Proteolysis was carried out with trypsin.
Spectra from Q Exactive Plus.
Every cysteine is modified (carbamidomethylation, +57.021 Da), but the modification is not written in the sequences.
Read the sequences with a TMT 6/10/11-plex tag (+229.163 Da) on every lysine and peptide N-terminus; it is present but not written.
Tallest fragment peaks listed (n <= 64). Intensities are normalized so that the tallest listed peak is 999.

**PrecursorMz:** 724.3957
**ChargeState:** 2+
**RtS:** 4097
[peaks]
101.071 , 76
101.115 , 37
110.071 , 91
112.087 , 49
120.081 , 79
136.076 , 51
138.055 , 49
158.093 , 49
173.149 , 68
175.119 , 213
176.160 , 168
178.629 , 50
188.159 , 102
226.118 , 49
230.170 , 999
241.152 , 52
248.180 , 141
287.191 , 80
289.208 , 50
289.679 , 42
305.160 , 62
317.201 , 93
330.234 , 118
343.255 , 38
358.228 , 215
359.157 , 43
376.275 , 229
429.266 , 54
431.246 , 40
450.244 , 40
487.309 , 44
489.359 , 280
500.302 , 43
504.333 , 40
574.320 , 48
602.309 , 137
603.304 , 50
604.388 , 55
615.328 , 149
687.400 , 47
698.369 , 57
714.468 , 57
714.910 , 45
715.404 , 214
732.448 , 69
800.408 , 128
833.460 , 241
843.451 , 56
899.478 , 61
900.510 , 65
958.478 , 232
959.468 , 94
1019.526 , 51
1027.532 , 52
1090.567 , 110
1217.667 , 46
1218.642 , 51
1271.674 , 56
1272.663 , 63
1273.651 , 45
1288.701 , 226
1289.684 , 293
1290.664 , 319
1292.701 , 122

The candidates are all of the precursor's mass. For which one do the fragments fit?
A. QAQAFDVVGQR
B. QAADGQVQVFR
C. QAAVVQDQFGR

B, QAADGQVQVFR. Counting the matched b and y ions gives 6 for A, 11 for B and 7 for C.

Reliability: 99%
Peak assignments: Q immonium = 101.071, R-NH3 immonium = 112.087, F immonium = 120.081, y_1-NH3 = 158.093, y_1 = 175.119, whole tag = 230.170, y_2-NH3 = 305.160, a_1 = 330.234, b_1 = 358.228, b_2 = 429.266, b_3 = 500.302, b_4 = 615.328, b_6 = 800.408, y_7 = 833.460, b_7 = 899.478, y_9 = 1019.526, b_8 = 1027.532, y_10 = 1090.567